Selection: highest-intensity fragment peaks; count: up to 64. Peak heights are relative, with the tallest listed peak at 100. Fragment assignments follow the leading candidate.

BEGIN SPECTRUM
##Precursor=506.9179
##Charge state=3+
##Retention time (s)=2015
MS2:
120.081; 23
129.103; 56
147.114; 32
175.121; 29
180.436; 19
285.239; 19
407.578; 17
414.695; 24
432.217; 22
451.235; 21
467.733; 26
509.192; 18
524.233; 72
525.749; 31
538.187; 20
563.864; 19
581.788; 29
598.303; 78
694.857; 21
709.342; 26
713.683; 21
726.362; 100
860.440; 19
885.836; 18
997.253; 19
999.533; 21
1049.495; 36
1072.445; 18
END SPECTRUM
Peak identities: [(120.081, "F immonium"), (175.121, "y1"), (432.217, "y6^2"), (451.235, "y3"), (467.733, "y7^2"), (581.788, "y9^2"), (598.303, "y4"), (709.342, "y5-NH3"), (726.362, "y5"), (1049.495, "y8")]
Best hit: NNKIDAHQFFER
Reliability: very strong
Mods: none; Precursor error: -3.7 ppm; Intensity explained: 46%; Bonds covered: 8 of 11; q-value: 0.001; Observed mass: 1517.732 Da

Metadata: Cleavage enzyme: trypsin. How were the spectra acquired? On Orbitrap Exploris 480, using HCD.